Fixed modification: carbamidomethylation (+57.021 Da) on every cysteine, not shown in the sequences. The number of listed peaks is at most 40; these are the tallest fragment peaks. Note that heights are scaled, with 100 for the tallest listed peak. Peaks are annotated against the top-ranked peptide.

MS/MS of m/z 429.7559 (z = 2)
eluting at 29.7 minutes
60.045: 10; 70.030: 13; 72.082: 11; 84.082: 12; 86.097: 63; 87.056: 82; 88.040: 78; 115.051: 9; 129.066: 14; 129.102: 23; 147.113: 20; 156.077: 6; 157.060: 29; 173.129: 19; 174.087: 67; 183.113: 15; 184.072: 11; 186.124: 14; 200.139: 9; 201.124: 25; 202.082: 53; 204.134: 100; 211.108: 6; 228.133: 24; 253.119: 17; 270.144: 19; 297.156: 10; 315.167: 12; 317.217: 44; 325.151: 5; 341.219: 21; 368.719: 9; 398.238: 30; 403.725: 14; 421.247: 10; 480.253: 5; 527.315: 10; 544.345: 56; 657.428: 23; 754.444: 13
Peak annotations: {"147.113": "y1+ +K", "204.134": "y2+ +G", "317.217": "y3+ +L", "544.345": "y5+ +NL", "657.428": "y6+ +L", "202.082": "b2+ +NS", "315.167": "b3+ +L", "129.102": "y1-H2O+", "186.124": "y2-H2O+", "527.315": "y5-NH3+", "184.072": "b2-H2O+", "297.156": "b3-H2O+", "87.056": "a1+", "174.087": "a2+", "421.247": "precursor-NH3++", "173.129": "int. SL-CO", "183.113": "int. SL-H2O", "200.139": "int. LN-CO", "201.124": "int. SL", "228.133": "int. LN", "341.219": "int. LNL", "398.238": "int. NLLG", "60.045": "immonium S", "84.082": "immonium K-NH3", "86.097": "immonium L/I"}
Candidates:
1) NSLNLLGK	99%
Calculated mass: 857.4971 Da
Explained intensity: 76%
Bonds covered: 5 of 7
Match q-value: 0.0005
Protein match: Apolipophorin (PSYICH_LOCUS3168, A0A9P0CET2)
Stretches of unproven order: N1-S2, N4-L5

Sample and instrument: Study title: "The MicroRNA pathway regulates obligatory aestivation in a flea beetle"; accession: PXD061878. The biological source of the sample is Psylliodes chrysocephalus. The study asks whether the microRNA pathway regulates obligatory summer dormancy (aestivation) in the cabbage stem flea beetle. Female adults fed dsRNA against Dicer-1 and Drosha, or control dsRNA against GFP, were sampled before aestivation (5 days) and during aestivation (15 days), with controls also at 30 days. Whole-body proteomes were compared by label-free quantification. Sample conditions: material: whole body, adult females (pool of 4). Digestion protease: trypsin. Run on Q Exactive, fragmented with HCD.